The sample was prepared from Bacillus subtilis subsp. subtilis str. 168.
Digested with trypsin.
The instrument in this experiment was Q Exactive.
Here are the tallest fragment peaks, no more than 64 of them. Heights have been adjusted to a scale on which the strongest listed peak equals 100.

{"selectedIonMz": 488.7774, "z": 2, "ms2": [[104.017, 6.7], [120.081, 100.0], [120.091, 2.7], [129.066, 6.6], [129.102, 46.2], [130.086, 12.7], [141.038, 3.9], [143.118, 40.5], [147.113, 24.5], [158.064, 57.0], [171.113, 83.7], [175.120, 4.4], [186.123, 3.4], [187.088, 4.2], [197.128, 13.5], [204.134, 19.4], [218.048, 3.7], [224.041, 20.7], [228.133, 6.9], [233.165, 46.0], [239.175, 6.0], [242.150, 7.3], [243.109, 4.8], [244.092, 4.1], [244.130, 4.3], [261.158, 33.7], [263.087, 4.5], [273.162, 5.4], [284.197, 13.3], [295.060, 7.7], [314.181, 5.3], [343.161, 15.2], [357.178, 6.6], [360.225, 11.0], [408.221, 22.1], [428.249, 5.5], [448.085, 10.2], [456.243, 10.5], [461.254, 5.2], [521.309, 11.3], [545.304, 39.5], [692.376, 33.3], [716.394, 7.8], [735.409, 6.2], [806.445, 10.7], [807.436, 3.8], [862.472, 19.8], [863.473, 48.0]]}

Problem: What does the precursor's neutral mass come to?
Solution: 975.540 Da [(m/z − 1.00728) × 2].

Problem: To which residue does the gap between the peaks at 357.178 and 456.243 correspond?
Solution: With a residue mass of 99.068, valine (V) matches the gap of 99.065.

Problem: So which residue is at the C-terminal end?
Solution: K (lysine).

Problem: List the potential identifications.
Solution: {"LGADVLFNK": "99%"}

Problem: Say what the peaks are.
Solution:
y1: 147.113
y2: 261.158
y3: 408.221
y4: 521.309
y6: 735.409
y7: 806.445
y8: 863.473
b2: 171.113
b3: 242.150
b4: 357.178
b5: 456.243
b7: 716.394
y1-H2O: 129.102
y1-NH3: 130.086
y2-NH3: 244.130
a2: 143.118
a5: 428.249
internal GA: 129.066
internal GAD: 244.092
internal GADV: 343.161
immonium F: 120.081

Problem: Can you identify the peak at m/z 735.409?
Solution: It is y6 at m/z 735.409: the last 6 residues (DVLFNK), charge 1+.

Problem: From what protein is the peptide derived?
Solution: Molybdopterin molybdenumtransferase (moeA, O31703), residues 276 to 284.

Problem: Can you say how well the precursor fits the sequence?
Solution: The theoretical m/z is 488.7767, which gives an error of +1.3 ppm.

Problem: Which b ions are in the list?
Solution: b2, b3, b4, b5 and b7.